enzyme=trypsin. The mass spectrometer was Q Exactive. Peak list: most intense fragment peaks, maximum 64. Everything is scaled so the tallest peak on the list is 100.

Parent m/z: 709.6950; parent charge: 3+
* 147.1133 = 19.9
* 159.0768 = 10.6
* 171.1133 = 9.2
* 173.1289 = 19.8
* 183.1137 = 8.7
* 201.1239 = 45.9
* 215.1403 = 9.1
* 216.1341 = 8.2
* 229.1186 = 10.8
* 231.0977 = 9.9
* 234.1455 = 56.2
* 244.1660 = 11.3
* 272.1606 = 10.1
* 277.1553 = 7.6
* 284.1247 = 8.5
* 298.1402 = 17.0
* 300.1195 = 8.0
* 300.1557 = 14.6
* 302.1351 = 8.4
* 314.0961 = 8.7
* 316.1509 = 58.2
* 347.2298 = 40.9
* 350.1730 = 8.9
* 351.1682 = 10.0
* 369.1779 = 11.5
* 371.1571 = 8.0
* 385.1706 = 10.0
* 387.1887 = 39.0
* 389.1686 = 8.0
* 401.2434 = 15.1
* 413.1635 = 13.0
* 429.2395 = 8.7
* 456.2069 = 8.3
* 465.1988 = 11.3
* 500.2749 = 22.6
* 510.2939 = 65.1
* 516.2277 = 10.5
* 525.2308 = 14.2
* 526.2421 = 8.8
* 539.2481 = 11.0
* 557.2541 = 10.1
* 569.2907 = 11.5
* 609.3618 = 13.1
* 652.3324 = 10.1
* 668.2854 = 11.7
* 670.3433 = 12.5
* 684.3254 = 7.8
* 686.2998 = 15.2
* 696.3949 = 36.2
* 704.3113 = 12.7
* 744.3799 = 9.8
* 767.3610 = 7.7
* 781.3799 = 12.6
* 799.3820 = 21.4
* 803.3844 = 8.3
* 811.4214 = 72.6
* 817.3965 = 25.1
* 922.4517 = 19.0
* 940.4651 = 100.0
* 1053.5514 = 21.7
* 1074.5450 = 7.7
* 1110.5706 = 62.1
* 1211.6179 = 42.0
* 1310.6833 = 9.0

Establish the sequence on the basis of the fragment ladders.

Precursor (3+) at m/z 709.6950: neutral mass 2126.063 Da.

y series (read from the C-terminus; start 19.018, water plus a proton):
y1 147.1133: +128.0955 = K
y2 234.1455: +87.0322 = S
y3 347.2298: +113.0843 = L/I
y4 510.2939: +163.0641 = Y
y5 609.3618: +99.0679 = V
y6 696.3949: +87.0331 = S
y7 811.4214: +115.0265 = D
y8 940.4651: +129.0437 = E
y9 1053.5514: +113.0863 = L/I
y10 1110.5706: +57.0192 = G
y11 1211.6179: +101.0473 = T
y12 1310.6833: +99.0654 = V
The whole peptide (MH+) lies 816.39 above the last y ion, matching a gap that this step does not resolve

b series, N-terminal end first, starting from the mass of a proton (1.007):
b2 201.1239: +200.1166 = a gap (could be L/I + S, or T + V, in either order)
b3 316.1509: +115.0270 = D
b4 429.2395: +113.0886 = L/I
b5 500.2749: +71.0354 = A
b(n) 817.3965: +317.1216 = a gap (could be M + W, in either order)

That gives [gap 200.1166]DLA[gap 317.1216]VTGLEDSVYLSK; these steps do not settle the rest. Each L may be isoleucine.

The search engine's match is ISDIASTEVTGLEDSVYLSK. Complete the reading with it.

200.1166 = IS (calculated 200.116)
317.1216 = STE (calculated 317.122)
Calculated mass 2126.063 Da; observed 2126.063 Da.

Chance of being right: 99%
Matched peaks:
  147.1133 y1
  234.1455 y2
  347.2298 y3
  510.2939 y4
  609.3618 y5
  696.3949 y6
  811.4214 y7
  940.4651 y8
  1053.5514 y9
  1110.5706 y10
  1211.6179 y11
  1310.6833 y12
  201.1239 b2
  316.1509 b3
  429.2395 b4
  500.2749 b5
  817.3965 b8
  216.1341 y2-H2O
  922.4517 y8-H2O
  183.1137 b2-H2O
  298.1402 b3-H2O
  569.2907 b6-H2O
  670.3433 b7-H2O
  799.3820 b8-H2O
  173.1289 a2
  401.2434 a4
  159.0768 internal AS
  171.1133 internal GL
  229.1186 internal DI
  231.0977 internal TE
  272.1606 internal IAS
  277.1553 internal YL
  284.1247 internal DSV-H2O
  300.1557 internal DIA
  302.1351 internal DSV
  350.1730 internal SVY
  387.1887 internal SDIA
  389.1686 internal ASTE
  465.1988 internal DSVY